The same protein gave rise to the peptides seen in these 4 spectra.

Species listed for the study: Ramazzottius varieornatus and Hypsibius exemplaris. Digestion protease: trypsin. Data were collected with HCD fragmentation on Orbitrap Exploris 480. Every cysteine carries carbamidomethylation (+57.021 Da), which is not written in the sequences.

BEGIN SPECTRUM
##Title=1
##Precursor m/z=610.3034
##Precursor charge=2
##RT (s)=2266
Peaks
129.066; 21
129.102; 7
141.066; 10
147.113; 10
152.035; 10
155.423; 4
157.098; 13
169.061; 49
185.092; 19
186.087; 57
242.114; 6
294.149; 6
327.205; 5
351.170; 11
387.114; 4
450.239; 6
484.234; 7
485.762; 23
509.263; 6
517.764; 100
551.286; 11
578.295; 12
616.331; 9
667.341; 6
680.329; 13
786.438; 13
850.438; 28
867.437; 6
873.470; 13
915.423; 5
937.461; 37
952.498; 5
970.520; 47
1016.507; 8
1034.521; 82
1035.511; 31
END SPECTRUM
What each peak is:
129.102,y1-H2O
147.113,y1
157.098,internal VG
169.061,b2-NH3
185.092,internal PS
186.087,b2
242.114,internal PSG
294.149,y2
351.170,y3
450.239,y4
485.762,y10-CH4SO++
517.764,y10++
551.286,y5
616.331,y6-CH4SO
680.329,y6
786.438,y8-CH4SO
850.438,y8
873.470,y9-CH4SO
937.461,y9
970.520,y10-CH4SO
1016.507,y10-H2O
1034.521,y10
Best hit: GQPSGLETVGM(+15.99)K
Match probability: 99%

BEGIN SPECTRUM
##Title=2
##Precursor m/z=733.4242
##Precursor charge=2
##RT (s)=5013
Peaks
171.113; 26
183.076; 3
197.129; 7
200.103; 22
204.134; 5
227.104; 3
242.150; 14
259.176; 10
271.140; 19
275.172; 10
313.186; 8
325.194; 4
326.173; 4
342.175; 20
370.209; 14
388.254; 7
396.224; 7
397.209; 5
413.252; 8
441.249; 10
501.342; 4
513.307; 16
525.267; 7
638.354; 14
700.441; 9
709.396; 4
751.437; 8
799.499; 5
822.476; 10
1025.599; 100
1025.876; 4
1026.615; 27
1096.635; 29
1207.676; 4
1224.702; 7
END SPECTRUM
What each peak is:
171.113,b2
200.103,internal AQ
204.134,y2
227.104,internal PE
242.150,b3
271.140,internal AAQ
275.172,y3
313.186,internal AQI
326.173,internal PEV
342.175,internal AAQA
370.209,b4
388.254,y4
397.209,internal APEV
413.252,a5
441.249,b5
501.342,y5
513.307,y10++
525.267,internal PEVAQ
638.354,internal PEVAQI
700.441,y7
799.499,y8
1025.599,y10
1096.635,y11
1207.676,y12-NH3
1224.702,y12
Best hit: VAAQAPEVAQILAGK
Match probability: 99%

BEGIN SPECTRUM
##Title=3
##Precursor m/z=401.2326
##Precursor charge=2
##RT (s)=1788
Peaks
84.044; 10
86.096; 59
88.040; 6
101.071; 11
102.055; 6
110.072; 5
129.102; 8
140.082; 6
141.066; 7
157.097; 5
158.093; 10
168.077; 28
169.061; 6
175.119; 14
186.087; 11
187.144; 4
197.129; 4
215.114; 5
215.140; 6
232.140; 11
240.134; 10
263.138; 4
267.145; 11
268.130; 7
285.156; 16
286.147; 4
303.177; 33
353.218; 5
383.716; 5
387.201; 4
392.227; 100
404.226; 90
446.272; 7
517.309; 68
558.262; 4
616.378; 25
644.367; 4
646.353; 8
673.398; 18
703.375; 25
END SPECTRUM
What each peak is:
84.044,imm Q-NH3
86.096,imm L/I
101.071,a1
129.102,internal GV-CO
157.097,internal GV
158.093,a2
168.077,b2-H2O
169.061,b2-NH3
175.119,y1
186.087,b2
187.144,internal LT-CO
197.129,internal LT-H2O
215.114,y2-NH3
215.140,internal LT
232.140,y2
267.145,b3-H2O
268.130,b3-NH3
285.156,b3
303.177,y3
387.201,y4-NH3
392.227,p-H2O++
404.226,y4
517.309,y5
616.378,y6
673.398,y7
Best hit: QGVLTAGR
Match probability: 99%

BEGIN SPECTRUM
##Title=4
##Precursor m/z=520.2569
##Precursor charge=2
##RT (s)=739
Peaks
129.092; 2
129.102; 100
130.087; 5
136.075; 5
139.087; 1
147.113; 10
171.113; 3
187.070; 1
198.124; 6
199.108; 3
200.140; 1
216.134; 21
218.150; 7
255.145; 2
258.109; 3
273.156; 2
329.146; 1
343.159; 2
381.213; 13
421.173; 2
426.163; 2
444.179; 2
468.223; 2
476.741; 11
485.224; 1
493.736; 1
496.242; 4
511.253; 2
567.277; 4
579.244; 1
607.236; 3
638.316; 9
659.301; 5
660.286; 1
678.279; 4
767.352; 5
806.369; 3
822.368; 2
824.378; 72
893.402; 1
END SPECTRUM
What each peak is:
129.102,y1-H2O
130.087,y1-NH3
136.075,imm Y
147.113,y1
187.070,internal GE
198.124,b2-H2O
199.108,b2-NH3
200.140,y2-H2O
216.134,b2
218.150,y2
255.145,b3-H2O
258.109,internal GEA
273.156,b3
329.146,internal GEAA
381.213,y3
421.173,internal AADY
468.223,y9-NH3++
476.741,y9++
496.242,y4
511.253,p-H2O++
567.277,y5
638.316,y6
659.301,b7
767.352,y7
806.369,y8-H2O
822.368,b8
824.378,y8
893.402,b9
Best hit: SKGEAADYAK
Match probability: 99%

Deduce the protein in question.
Small ribosomal subunit protein eS6 (RvY_15604-1, A0A1D1VVH8, Ramazzottius varieornatus).

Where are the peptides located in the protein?
QGVLTAGR (65-72), SKGEAADYAK (203-212), VAAQAPEVAQILAGK (262-276), GQPSGLETVGMK (278-289).

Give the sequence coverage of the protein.
Covered residues: 45/367 (12%).